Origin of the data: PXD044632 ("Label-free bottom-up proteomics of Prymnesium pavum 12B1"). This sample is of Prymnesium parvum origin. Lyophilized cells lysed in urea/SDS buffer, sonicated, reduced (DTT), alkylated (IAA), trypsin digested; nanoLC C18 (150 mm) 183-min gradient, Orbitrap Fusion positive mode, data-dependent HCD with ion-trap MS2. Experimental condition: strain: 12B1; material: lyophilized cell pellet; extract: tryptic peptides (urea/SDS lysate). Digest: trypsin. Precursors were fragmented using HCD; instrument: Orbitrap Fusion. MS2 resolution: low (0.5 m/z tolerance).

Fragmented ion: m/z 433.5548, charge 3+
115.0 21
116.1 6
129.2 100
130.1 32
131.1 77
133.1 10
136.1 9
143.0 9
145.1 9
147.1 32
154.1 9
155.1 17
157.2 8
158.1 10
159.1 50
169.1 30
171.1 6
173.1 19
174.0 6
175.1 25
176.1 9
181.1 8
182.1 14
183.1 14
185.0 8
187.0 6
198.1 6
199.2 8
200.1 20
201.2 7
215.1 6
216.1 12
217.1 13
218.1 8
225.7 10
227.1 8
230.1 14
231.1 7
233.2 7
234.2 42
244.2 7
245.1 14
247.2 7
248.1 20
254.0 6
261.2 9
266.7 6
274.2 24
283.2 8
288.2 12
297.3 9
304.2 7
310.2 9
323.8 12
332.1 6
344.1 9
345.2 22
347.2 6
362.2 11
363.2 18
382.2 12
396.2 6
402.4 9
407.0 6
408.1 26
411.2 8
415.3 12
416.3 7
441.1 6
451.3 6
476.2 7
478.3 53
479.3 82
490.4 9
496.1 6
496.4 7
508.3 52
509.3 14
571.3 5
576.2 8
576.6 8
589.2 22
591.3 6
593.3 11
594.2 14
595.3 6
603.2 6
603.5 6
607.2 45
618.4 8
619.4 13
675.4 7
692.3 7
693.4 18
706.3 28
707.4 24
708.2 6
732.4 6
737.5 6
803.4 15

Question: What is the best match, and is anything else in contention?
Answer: QAKPAPVEDESK
Posterior probability: 99%

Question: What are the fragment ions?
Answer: 147.1 -> y1; 234.2 -> y2; 363.2 -> y3; 478.3 -> y4; 607.2 -> y5; 304.2 -> y5^2+; 706.3 -> y6; 803.4 -> y7; 200.1 -> b2; 496.4 -> b5; 593.3 -> b6; 297.3 -> b6^2+; 411.2 -> b8^2+; 129.2 -> y1-18; 216.1 -> y2-18; 589.2 -> y5-18; 310.2 -> b3-18; 479.3 -> b5-17; 182.1 -> b2-18 or y3^2+; 402.4 -> y7^2+ or b8-18^2+

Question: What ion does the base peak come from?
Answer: Ion: y1-18. m/z: 129.2. Corresponds to the last residue (K), charge 1+ after loss of water.

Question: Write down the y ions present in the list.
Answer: y1, y2, y3, y4, y5, y6 and y7.

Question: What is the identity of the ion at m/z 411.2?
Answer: Identity of m/z 411.2: b8^2+ - the first 8 residues (QAKPAPVE), charge 2+.

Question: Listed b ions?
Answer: b2, b5, b6 and b8.